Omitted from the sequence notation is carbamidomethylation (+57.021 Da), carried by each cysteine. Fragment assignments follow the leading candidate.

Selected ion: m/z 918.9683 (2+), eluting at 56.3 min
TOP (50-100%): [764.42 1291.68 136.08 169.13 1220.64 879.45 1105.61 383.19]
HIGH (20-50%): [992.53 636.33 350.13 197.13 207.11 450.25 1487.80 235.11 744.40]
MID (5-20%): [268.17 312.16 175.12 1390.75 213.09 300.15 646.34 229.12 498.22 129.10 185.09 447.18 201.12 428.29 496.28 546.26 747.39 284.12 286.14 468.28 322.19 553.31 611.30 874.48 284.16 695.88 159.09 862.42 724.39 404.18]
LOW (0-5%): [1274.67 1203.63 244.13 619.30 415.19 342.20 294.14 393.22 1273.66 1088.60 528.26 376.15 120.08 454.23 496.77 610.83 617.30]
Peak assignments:
ion	m/z
y1+ +R	175.12
y2+ +F	322.19
y3+ +A	393.22
y4+ +G	450.25
y5+ +W	636.33
y6+ +K	764.42
y7+ +D	879.45
y8+ +L	992.53
y8++	496.77
y9+ +L	1105.61
y9++	553.31
y10+ +D	1220.64
y10++	610.83
y11+ +A	1291.68
y11++	646.34
y12+ +V	1390.75
y12++	695.88
y13+ +P	1487.80
y13++	744.40
b2+ +YA	235.11
b3+ +D	350.13
b4+ +P	447.18
b5+ +V	546.26
y5-NH3+	619.30
y6-NH3+	747.39
y7-NH3+	862.42
y11-H2O+	1273.66
a2+	207.11
internal-PV-CO	169.13
internal-DP-CO	185.09
internal-PV	197.13
internal-DL-CO	201.12
internal-DP	213.09
internal-DL	229.12
internal-DK	244.13
internal-PVA	268.17
internal-ADP	284.12
internal-VAD	286.14
internal-ADL	300.15
internal-DPV	312.16
internal-DLL	342.20
internal-ADPV	383.19
internal-PVADL	496.28
imm F	120.08
imm Y	136.08
imm W	159.09
y11-H2O+ isotope	1274.67
Best match: YADPVADLLDKWGAFR (firm, 99%)
Intensity explained: 92%
Stretches of unproven order: Y1-A2

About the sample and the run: Experimental condition: run type: standard. Fragmentation | HCD. Sample: chemically synthesised peptides.